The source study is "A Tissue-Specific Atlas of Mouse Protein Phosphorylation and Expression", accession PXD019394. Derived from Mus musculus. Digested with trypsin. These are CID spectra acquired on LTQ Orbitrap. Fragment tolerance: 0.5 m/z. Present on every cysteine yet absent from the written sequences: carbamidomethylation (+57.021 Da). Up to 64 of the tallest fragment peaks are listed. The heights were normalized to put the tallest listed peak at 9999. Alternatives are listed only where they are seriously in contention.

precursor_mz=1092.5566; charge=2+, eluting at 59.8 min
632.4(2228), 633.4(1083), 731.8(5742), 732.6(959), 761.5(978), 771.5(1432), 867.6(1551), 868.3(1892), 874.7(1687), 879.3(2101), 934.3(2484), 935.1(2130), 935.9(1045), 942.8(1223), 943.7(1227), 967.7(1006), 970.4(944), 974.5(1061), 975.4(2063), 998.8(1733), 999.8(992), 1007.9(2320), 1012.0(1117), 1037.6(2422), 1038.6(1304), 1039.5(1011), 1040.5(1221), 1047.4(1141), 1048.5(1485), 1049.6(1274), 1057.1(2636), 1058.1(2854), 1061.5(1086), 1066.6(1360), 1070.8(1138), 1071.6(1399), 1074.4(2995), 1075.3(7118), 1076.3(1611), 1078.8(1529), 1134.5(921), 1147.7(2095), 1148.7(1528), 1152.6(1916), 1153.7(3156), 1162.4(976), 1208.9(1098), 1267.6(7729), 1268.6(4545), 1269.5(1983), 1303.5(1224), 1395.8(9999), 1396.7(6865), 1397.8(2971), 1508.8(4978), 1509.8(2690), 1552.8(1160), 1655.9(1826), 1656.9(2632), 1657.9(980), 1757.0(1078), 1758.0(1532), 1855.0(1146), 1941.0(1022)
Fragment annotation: 1395.8 -> y12, 1267.6 -> y11, 1396.7 -> y12 isotope, 1508.8 -> y13, 1268.6 -> y11 isotope, 1509.8 -> y13 isotope, 1037.6 -> y9, 632.4 -> y6, 1147.7 -> b10, 1152.6 -> y10, 1655.9 -> y14, 1148.7 -> b10 isotope, 771.5 -> b7-H2O, 1038.6 -> y9 isotope, 1552.8 -> b13, 633.4 -> y6 isotope, 1757.0 -> y15, 1941.0 -> b17, 761.5 -> y7
Peptide call: VAEQTFIKDDYLETLSSPK 99%
PTMs: none | Calculated monoisotopic mass: 2183.0998 Da | Precursor mass error: -0.5 ppm | Explained intensity: 41% | Cleavages seen: 10 of 18 | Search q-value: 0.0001 | Taxon: Mus musculus